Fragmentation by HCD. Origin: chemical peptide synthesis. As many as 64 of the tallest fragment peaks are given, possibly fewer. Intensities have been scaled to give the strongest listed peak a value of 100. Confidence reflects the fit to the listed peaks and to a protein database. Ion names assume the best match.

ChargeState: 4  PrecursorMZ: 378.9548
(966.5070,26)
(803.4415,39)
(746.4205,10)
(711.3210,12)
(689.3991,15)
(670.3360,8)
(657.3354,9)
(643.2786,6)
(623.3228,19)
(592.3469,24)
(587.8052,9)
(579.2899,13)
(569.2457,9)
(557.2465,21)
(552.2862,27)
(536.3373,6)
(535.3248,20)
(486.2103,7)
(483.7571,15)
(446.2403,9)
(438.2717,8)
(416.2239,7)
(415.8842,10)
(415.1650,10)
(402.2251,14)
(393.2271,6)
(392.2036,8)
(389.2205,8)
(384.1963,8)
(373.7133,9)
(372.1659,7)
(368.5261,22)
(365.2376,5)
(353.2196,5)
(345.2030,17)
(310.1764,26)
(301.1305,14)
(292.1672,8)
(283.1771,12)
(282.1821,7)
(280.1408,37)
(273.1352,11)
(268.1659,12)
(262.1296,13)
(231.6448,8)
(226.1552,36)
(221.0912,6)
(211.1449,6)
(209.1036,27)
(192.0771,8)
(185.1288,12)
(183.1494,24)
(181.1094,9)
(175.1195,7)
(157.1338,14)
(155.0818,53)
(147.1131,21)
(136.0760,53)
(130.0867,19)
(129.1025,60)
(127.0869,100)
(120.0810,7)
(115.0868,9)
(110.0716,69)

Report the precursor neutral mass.
1511.790 Da, where the mass equals 4 times (m/z − 1.00728).

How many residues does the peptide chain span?
15 residues long.

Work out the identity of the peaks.
y1 +K 147.1131 | y2 +Y 310.1764 | y3 +K 438.2717 | y4 +P 535.3248 | y5 +G 592.3469 | y6 +P 689.3991 | y6++ 345.2030 | y7 +G 746.4205 | y7++ 373.7133 | y8 +G 803.4415 | y8++ 402.2251 | y9 +Y 966.5070 | y9++ 483.7571 | y10++ +H 552.2862 | y10+++ 368.5261 | y11++ +A 587.8052 | y11+++ 392.2036 | y12++ +A 623.3228 | y12+++ 415.8842 | b2 +GP 155.0818 | b3 +I 268.1659 | b8++ 384.1963 | y1-H2O 129.1025 | y1-NH3 130.0867 | y2-H2O 292.1672 | y11-NH3++ 579.2899 | a2 127.0869 | IA-CO internal 157.1338 | AH-CO internal 181.1094 | PI-CO internal 183.1494 | IA internal 185.1288 | AH internal 209.1036 | PI internal 211.1449 | YG internal 221.0912 | PK internal 226.1552 | HY-CO internal 273.1352 | AAH internal 280.1408 | PIA internal 282.1821 | GPK internal 283.1771 | HY internal 301.1305 | PIAA internal 353.2196 | AHY internal 372.1659 | PKY internal 389.2205 | IAAH internal 393.2271 | GPKY internal 446.2403 | imm(H) 110.0716 | imm(Y) 136.0760

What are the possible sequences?
GPIAAHYGGPGPKYK
Confidence in the match: confident, 99%
Next best: none

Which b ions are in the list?
b2, b3 and b8.

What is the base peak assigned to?
The identity of the m/z 127.0869 peak is a2: the first 2 residues (GP), charge 1+, minus CO.

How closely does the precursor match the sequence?
Compared with the calculated m/z (378.9544), the error amounts to +1.1 ppm.

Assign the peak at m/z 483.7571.
m/z 483.7571 is due to y9++, that is, the last 9 residues (YGGPGPKYK), charge 2+.